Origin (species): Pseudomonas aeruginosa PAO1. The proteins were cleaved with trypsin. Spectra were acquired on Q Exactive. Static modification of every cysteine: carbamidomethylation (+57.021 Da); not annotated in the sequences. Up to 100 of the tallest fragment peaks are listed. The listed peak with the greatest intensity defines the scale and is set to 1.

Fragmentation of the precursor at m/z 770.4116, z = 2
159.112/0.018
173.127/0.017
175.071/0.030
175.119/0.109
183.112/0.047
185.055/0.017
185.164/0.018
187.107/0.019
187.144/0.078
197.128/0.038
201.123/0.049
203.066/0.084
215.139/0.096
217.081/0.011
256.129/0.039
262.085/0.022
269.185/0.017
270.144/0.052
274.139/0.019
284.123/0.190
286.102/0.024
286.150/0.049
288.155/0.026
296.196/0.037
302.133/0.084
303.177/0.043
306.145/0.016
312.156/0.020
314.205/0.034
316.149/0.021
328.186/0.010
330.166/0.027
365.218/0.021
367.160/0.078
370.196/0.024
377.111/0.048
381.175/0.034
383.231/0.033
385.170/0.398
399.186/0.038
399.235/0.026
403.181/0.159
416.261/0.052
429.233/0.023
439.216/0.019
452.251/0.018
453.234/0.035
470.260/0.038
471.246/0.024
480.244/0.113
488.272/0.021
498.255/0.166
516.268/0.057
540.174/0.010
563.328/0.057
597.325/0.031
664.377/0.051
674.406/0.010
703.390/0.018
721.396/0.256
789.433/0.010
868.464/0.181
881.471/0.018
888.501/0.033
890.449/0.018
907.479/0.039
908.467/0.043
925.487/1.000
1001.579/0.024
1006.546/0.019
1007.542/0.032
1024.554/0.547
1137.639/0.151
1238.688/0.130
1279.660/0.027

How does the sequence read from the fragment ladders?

Precursor at m/z 770.4116 and 2+, hence neutral mass 1538.809 Da.

The y series goes from the C-terminus, and its starting value is water plus a proton (19.018):
y1 175.119: +156.101 = R
y2 303.177: +128.058 = Q
y3 416.261: +113.084 = L/I
y4 563.328: +147.067 = F
y5 664.377: +101.049 = T
y6 721.396: +57.019 = G
y7 868.464: +147.068 = F
y8 925.487: +57.023 = G
y9 1024.554: +99.067 = V
y10 1137.639: +113.085 = L/I
y11 1238.688: +101.049 = T
The gap from the last y ion to the whole peptide (MH+) is 301.13, which corresponds to a stretch of undetermined residues

b ladder, starting at 1.007 for a proton, read from the N-terminus:
b2 203.066: +202.059 = a gap consistent with A + M, or D + S
b3 302.133: +99.067 = V
b4 403.181: +101.048 = T
b5 516.268: +113.087 = L/I

Together the steps give [202.059]VTLVGFGTFLQR, with each open stretch written as its mass. L is written for L/I.

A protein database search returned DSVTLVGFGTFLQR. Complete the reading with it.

DS accounts for the 202.059 gap (calc. 202.059).
Its calculated mass is 1538.809 Da, and the precursor gives 1538.809.

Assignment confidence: 99%
Fragment matches: 159.112 -> internal SV-CO | 173.127 -> internal VT-CO | 175.071 -> a2 | 175.119 -> y1 | 183.112 -> internal VT-H2O | 185.055 -> b2-H2O | 187.107 -> internal SV | 187.144 -> internal TL-CO | 197.128 -> internal TL-H2O | 201.123 -> internal VT | 203.066 -> b2 | 215.139 -> internal TL | 270.144 -> internal SVT-H2O | 274.139 -> a3 | 284.123 -> b3-H2O | 286.150 -> y2-NH3 | 288.155 -> internal SVT | 296.196 -> internal VTL-H2O | 302.133 -> b3 | 303.177 -> y2 | 306.145 -> internal FGT | 314.205 -> internal VTL | 385.170 -> b4-H2O | 399.235 -> y3-NH3 | 403.181 -> b4 | 416.261 -> y3 | 488.272 -> a5 | 498.255 -> b5-H2O | 516.268 -> b5 | 563.328 -> y4 | 597.325 -> b6-H2O | 664.377 -> y5 | 703.390 -> y6-H2O | 721.396 -> y6 | 868.464 -> y7 | 907.479 -> y8-H2O | 908.467 -> y8-NH3 | 925.487 -> y8 | 1006.546 -> y9-H2O | 1024.554 -> y9 | 1137.639 -> y10 | 1238.688 -> y11
Likely also present: TCDYIVDTIEALK (2+, m/z 770.88): 262.085 -> b2 | 377.111 -> b3 | 540.174 -> b4 | 674.406 -> y6 | 789.433 -> y7 | 888.501 -> y8 | 1001.579 -> y9